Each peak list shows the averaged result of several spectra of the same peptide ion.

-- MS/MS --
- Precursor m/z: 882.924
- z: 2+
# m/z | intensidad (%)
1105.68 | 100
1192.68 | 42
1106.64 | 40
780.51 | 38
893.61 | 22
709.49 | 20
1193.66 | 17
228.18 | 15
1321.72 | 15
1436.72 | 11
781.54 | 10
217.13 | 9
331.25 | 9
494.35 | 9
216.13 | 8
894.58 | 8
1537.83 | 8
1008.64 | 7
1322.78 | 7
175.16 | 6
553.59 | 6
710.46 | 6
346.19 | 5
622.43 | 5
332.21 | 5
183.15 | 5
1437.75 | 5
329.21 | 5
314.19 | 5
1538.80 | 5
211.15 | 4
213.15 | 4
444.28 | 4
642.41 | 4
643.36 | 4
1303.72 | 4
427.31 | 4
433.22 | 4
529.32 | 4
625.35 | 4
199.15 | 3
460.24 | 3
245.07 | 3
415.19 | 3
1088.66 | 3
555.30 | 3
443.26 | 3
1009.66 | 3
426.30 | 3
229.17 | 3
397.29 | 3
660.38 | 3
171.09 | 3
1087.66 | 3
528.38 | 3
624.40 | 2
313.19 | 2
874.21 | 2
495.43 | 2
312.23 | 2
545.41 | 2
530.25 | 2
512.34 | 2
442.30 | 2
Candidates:
1) LNTDESPDIASQYGVR (prob. 99%)
Calculated monoisotopic mass: 1763.8326 Da
Matched intensity: 84%
Backbone bonds with an ion: 13 of 15
Stretches of unproven order: L1-N2, G14-V15
Fragment matches:
y1+	175.16
b2-NH3+	211.15
b2+	228.18
b3-NH3+	312.23
y3-H2O+	313.19
y3-NH3+	314.19
b3+	329.21
y3+	331.25
b4-H2O+	426.30
b4-NH3+	427.31
b4+	444.28
y4+	494.35
y4+ 13C	495.43
a5+	545.41
y10++	553.59
b5-H2O+	555.30
y5+	622.43
b6-H2O+	642.41
b6+	660.38
y6+	709.49
y6+ 13C	710.46
y7+	780.51
y7+ 13C	781.54
y8+	893.61
y8+ 13C	894.58
y9+	1008.64
y9+ 13C	1009.66
y10-H2O+	1087.66
y10-NH3+	1088.66
y10+	1105.68
y10+ 13C	1106.64
y11+	1192.68
y11+ 13C	1193.66
y12-H2O+	1303.72
y12+	1321.72
y12+ 13C	1322.78
y13+	1436.72
y13+ 13C	1437.75
y14+	1537.83
y14+ 13C	1538.80

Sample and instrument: Derived from Zea mays. The spectra were recorded with HCD fragmentation. Fragment masses are of low resolution, good to about 0.5 m/z.